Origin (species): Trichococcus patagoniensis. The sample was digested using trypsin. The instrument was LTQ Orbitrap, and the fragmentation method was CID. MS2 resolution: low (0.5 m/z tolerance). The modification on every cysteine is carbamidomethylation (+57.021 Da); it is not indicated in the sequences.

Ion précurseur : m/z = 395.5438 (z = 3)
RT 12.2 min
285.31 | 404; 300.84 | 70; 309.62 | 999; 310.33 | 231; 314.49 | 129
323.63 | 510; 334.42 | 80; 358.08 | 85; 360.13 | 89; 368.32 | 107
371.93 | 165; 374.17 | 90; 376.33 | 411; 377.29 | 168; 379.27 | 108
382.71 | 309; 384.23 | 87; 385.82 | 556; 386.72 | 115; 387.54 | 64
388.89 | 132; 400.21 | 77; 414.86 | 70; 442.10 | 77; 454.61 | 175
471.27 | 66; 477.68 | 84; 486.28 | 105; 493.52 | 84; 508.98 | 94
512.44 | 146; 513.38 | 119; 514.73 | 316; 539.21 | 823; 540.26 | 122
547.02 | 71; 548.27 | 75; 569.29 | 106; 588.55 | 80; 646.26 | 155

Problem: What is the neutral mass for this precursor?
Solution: 1183.610 Da, calculated as (m/z − 1.00728) × 3.

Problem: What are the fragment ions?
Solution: 285.31 -> b2, 323.63 -> b5^2, 376.33 -> y3, 400.21 -> b3, 514.73 -> y8^2, 539.21 -> y4, 540.26 -> y4 13C, 646.26 -> b5

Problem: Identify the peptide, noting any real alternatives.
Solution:
#1 RKDFVYSNR [98%]